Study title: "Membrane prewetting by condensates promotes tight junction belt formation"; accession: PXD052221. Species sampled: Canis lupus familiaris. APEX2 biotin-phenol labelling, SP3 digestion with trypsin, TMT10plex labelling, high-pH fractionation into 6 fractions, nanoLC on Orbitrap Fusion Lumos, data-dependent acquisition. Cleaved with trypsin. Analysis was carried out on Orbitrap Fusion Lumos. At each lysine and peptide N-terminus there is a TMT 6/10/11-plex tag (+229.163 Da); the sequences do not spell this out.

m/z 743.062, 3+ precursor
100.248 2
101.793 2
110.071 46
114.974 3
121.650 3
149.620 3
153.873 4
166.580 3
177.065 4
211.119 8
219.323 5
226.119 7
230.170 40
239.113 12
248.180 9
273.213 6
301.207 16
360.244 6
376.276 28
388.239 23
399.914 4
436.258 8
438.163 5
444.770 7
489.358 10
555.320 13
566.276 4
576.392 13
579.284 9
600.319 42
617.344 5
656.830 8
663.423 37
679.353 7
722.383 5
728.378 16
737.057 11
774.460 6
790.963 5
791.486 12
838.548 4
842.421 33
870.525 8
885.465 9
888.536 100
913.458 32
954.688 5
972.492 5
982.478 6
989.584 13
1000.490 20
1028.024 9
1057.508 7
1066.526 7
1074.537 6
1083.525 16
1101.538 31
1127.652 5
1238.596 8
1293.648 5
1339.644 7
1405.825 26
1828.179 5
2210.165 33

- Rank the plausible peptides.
  ASPDQNASTHTPQSSLK, 99%

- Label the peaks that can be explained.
  - y(1), 376.276
- y(2), 489.358
- y(3), 576.392
- y(4), 663.423
- y(5), 791.486
- y(6), 888.536
- y(6)++, 444.770
- y(7), 989.584
- b(1), 301.207
- b(2), 388.239
- b(4), 600.319
- b(5), 728.378
- b(6), 842.421
- b(7), 913.458
- b(8), 1000.490
- b(9), 1101.538
- b(10), 1238.596
- b(11), 1339.644
- y(5)-NH3, 774.460
- y(6)-H2O, 870.525
- y(6)-NH3++, 436.258
- b(8)-H2O, 982.478
- b(9)-H2O, 1083.525
- a(1), 273.213
- a(2), 360.244
- a(7), 885.465
- a(8), 972.492
- parent-H2O+++, 737.057
- TH-CO internal, 211.119
- PQ internal, 226.119
- TH internal, 239.113
- imm(H), 110.071
- cleaved tag, 230.170

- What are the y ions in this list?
  y1, y2, y3, y4, y5, y6 and y7.

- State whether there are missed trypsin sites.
  There are none.

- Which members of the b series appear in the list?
  b1, b2, b4, b5, b6, b7, b8, b9, b10 and b11.